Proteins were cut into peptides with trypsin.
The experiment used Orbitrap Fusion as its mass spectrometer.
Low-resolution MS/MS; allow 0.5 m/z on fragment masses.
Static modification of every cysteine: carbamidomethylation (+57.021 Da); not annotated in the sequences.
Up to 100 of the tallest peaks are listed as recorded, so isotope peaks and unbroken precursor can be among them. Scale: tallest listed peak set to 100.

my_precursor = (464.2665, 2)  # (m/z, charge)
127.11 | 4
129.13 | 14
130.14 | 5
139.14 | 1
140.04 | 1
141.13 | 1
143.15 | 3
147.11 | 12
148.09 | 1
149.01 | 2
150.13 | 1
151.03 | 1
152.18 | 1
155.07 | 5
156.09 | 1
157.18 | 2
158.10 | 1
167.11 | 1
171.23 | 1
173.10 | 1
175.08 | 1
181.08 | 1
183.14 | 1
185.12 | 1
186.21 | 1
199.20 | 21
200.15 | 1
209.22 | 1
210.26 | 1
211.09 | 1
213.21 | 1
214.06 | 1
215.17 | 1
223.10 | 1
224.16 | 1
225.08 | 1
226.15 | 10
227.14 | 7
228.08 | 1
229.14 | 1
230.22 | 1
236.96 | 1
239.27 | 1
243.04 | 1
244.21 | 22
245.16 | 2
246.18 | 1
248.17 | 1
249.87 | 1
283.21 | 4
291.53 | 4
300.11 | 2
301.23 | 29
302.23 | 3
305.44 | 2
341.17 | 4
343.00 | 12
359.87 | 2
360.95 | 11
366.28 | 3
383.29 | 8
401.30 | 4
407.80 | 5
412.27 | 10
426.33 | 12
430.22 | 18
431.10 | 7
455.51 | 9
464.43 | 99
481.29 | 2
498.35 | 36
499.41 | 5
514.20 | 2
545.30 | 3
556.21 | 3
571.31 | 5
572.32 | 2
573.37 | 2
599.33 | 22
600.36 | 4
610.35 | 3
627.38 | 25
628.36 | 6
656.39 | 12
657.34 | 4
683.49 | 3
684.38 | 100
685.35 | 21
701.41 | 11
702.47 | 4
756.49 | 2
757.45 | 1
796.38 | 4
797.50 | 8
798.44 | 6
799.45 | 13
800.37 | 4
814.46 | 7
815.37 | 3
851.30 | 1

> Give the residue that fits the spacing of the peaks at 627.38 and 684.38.
The step is 57.00; glycine (G) has residue mass 57.02 and matches it.

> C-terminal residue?
Lysine (K)

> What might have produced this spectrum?
LIRDEGPK, 99%

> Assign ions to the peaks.
m/z 129.13: y1-H2O
m/z 147.11: y1
m/z 199.20: a2
m/z 226.15: y2-H2O
m/z 244.21: y2
m/z 283.21: y3-H2O
m/z 301.23: y3
m/z 366.28: b3-NH3
m/z 383.29: b3
m/z 407.80: y7^2
m/z 412.27: y4-H2O
m/z 430.22: y4
m/z 431.10: y4 isotope
m/z 455.51: prec-H2O^2
m/z 481.29: b4-NH3
m/z 498.35: b4
m/z 499.41: b4 isotope
m/z 545.30: y5
m/z 599.33: a5
m/z 610.35: b5-NH3
m/z 627.38: b5
m/z 628.36: b5 isotope
m/z 656.39: a6
m/z 684.38: b6
m/z 685.35: b6 isotope
m/z 701.41: y6
m/z 702.47: y6 isotope
m/z 796.38: y7-H2O
m/z 797.50: y7-NH3
m/z 814.46: y7
m/z 815.37: y7 isotope

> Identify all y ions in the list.
y1, y2, y3, y4, y5, y6 and y7.

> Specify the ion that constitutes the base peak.
It is b6 at m/z 684.38: the first 6 residues (LIRDEG), charge 1+.

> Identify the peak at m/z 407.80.
Ion y7^2 is the peak at m/z 407.80: the last 7 residues (IRDEGPK), charge 2+.

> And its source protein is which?
Nucleotide-binding protein MSMEG_1165 (MSMEG_1165, A0QRM0), residues 113 to 120.